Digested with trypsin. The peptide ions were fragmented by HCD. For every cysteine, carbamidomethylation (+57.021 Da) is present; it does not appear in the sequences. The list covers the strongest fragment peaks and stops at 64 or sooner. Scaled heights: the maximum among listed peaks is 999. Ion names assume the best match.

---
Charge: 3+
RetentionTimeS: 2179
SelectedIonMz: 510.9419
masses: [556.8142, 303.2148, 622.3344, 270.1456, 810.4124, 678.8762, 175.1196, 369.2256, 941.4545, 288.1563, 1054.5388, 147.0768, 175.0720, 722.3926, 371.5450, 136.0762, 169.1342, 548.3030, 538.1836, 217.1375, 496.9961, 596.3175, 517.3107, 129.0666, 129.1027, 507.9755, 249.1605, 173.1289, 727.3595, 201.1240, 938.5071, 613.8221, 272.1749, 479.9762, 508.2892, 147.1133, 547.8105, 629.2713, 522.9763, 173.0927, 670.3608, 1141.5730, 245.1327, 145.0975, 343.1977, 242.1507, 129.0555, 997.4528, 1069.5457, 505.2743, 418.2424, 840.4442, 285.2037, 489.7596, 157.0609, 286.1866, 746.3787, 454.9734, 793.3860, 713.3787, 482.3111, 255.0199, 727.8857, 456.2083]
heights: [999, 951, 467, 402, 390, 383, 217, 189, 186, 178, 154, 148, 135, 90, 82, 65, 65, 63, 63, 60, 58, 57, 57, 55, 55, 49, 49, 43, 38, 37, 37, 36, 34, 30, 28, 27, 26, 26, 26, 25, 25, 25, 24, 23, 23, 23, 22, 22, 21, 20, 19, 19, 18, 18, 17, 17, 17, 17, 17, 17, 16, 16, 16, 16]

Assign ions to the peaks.
175.12 is y1, 303.21 is y2, 418.24 is y3, 517.31 is y4, 746.38 is y6, 508.29 is y8(2+), 556.81 is y9(2+), 622.33 is y10(2+), 678.88 is y11(2+), 722.39 is y12(2+), 175.07 is b2, 288.16 is b3, 285.20 is y2-18, 286.19 is y2-17, 547.81 is y9-18(2+), 548.30 is y9-17(2+), 613.82 is y10-17(2+), 670.36 is y11-17(2+), 157.06 is b2-18, 270.15 is b3-18, 147.08 is a2, 173.13 is int(SL-28), 201.12 is int(SL), 217.14 is int(LM-28), 245.13 is int(LM), 343.20 is int(VDK), 596.32 is int(PLRND)

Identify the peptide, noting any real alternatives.
SSLMPLRNDVDKR
Est. probability: 99%

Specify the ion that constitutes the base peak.
You are looking at y9(2+) at m/z 556.8142, which corresponds to the last 9 residues (PLRNDVDKR), charge 2+.

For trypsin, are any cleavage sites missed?
2 in total, after R7 and K12.

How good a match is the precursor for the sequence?
Compared with the calculated m/z (510.9401), the error amounts to +3.6 ppm.

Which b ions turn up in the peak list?
b2 and b3.